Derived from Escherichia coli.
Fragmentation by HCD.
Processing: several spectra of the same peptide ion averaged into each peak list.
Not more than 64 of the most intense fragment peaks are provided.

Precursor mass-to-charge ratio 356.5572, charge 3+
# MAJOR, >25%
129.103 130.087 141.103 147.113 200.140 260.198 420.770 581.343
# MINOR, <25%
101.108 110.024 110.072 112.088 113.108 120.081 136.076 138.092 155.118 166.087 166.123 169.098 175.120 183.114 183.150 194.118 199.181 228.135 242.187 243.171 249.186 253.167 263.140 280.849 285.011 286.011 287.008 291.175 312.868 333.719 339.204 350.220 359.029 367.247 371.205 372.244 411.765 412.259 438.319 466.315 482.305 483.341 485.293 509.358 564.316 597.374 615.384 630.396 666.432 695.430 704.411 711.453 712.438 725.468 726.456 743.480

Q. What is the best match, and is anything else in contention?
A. {"NIPLRVDLK": "99%"}

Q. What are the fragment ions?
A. 101.108 [imm K] | 112.088 [imm R-NH3] | 129.103 [y1-H2O] | 130.087 [y1-NH3] | 147.113 [y1] | 200.140 [a2] | 228.135 [b2] | 242.187 [y2-H2O] | 243.171 [y2-NH3] | 260.198 [y2] | 280.849 [y7^3+] | 367.247 [int PLR] | 371.205 [int RVD] | 372.244 [y6^2+] | 411.765 [y7-H2O^2+] | 412.259 [y7-NH3^2+] | 420.770 [y7^2+] | 466.315 [int PLRV] | 581.343 [int PLRVD] | 630.396 [y5] | 725.468 [y6-H2O] | 726.456 [y6-NH3] | 743.480 [y6]